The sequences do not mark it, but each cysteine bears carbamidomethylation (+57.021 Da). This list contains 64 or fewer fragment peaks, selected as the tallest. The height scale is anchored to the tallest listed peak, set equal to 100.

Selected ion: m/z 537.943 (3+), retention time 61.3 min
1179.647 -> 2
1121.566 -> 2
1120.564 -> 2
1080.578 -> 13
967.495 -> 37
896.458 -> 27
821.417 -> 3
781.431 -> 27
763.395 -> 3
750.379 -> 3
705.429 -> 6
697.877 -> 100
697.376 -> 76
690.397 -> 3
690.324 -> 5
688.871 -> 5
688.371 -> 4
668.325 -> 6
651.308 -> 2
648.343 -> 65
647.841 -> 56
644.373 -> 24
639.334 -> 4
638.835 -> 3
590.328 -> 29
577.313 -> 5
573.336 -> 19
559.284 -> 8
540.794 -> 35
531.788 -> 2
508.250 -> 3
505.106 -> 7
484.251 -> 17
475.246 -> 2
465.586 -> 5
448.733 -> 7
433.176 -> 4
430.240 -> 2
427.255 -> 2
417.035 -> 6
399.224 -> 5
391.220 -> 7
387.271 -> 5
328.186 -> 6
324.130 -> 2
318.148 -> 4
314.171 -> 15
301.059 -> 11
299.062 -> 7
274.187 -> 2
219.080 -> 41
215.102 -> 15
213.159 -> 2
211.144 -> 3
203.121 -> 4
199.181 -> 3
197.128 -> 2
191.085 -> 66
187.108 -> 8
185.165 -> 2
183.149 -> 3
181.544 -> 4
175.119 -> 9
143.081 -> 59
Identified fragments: y1 at 175.119, y2 at 274.187, y3 at 387.271, y5 at 573.336, y6 at 644.373, y7 at 781.431, y7^2 at 391.220, y8 at 896.458, y8^2 at 448.733, y9 at 967.495, y9^2 at 484.251, y10 at 1080.578, y10^2 at 540.794, y11 at 1179.647, y11^2 at 590.328, y12^2 at 647.841, y13^2 at 697.376, b2 at 219.080, b3 at 318.148, b4 at 433.176, y9-18^2 at 475.246, y10-18^2 at 531.788, y12-18^2 at 638.835, y12-17^2 at 639.334, y13-18^2 at 688.371, a2 at 191.085, internal VL-28 at 185.165, internal VD-28 at 187.108, internal VL at 213.159, internal VD at 215.102, internal VDV at 314.171, internal ADH at 324.130, internal DVL at 328.186, internal DVLA at 399.224, internal VDVL at 427.255, y12^2 iso1 at 648.343, y13-18^2 iso1 at 688.871, y13^2 iso1 at 697.877
Assignment: SMVDVLADHAGELVR, 99%
Modifications: none
Share of listed intensity explained: 82%
Backbone bonds with an ion: 12 of 14
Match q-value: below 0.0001
Stretches of unproven order: S1-M2, G11-E12

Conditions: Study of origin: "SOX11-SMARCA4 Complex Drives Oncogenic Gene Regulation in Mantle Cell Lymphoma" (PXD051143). The sample was prepared from Homo sapiens. Experimental condition: strain: JVM2; material: nuclear protein extract; genotype: BioID2-SOX11 fusion; treatment: doxycycline 0.1 ug/mL and biotin 50 uM; time: 24 h; extract: streptavidin pull-down of biotinylated proteins. The proteins underwent trypsin digestion. Acquired on Orbitrap Fusion Lumos with HCD.